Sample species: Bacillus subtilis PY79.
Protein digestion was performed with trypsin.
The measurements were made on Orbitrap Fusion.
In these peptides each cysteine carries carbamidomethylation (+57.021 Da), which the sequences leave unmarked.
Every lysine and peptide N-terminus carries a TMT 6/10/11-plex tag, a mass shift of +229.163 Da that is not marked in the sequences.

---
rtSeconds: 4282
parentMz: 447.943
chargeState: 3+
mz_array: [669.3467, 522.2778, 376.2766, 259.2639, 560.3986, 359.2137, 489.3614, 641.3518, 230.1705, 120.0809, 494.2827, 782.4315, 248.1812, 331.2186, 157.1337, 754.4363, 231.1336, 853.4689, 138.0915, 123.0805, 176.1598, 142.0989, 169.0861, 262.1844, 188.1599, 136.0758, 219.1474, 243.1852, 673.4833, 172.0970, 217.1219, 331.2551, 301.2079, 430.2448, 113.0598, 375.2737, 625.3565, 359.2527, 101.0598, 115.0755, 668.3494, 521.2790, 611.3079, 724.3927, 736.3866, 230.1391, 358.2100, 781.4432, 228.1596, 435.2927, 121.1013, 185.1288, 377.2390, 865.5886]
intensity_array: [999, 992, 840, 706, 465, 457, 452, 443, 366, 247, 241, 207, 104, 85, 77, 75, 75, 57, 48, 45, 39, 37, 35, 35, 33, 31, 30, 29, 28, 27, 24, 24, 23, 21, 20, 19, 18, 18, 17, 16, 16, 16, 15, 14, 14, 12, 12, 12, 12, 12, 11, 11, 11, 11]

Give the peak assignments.
120.0809 is immonium F | 136.0758 is immonium Y | 157.1337 is IA-CO internal | 185.1288 is IA internal | 230.1705 is tag ion | 331.2186 is a(1) | 359.2137 is b(1) | 359.2527 is y(1)-NH3 | 376.2766 is y(1) | 489.3614 is y(2) | 494.2827 is a(2) | 522.2778 is b(2) | 560.3986 is y(3) | 641.3518 is a(3) | 669.3467 is b(3) | 673.4833 is y(4) | 754.4363 is a(4) | 782.4315 is b(4) | 853.4689 is b(5)

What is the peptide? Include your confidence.
EYFIAIK
Posterior probability: 0.99

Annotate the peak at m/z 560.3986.
The signal at m/z 560.3986 is annotated y(3): the last 3 residues (AIK), charge 1+.